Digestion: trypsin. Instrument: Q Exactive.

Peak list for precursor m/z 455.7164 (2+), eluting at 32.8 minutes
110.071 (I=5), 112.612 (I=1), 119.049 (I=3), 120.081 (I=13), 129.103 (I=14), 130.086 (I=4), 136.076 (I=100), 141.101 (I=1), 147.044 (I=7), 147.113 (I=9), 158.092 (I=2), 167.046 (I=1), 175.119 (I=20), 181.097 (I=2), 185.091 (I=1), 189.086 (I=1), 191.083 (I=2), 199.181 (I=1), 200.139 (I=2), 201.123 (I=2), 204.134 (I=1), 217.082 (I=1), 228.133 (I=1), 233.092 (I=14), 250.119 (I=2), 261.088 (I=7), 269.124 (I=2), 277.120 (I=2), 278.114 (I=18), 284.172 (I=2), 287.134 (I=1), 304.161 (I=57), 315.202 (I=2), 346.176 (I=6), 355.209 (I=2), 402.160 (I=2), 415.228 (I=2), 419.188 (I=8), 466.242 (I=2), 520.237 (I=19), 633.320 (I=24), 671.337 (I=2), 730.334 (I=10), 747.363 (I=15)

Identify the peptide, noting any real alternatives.
- YNITDER (almost certain, 99%)

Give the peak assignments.
175.12 = y1 +R | 304.16 = y2 +E | 419.19 = y3 +D | 520.24 = y4 +T | 633.32 = y5 +I | 747.36 = y6 +N | 278.11 = b2 +YN | 158.09 = y1-NH3 | 287.13 = y2-NH3 | 402.16 = y3-NH3 | 730.33 = y6-NH3 | 261.09 = b2-NH3 | 250.12 = a2 | 189.09 = TD-CO internal | 200.14 = NI-CO internal | 217.08 = TD internal | 228.13 = NI internal | 136.08 = immonium Y

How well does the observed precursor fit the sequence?
Calculated m/z: 455.7169; error: -1.1 ppm.

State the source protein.
Prostaglandin E synthase 2 (LOC101268179, A0A3Q7H3K3), residues 306 to 312.

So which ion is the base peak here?
Identity of m/z 136.076: immonium Y - the immonium ion of tyrosine.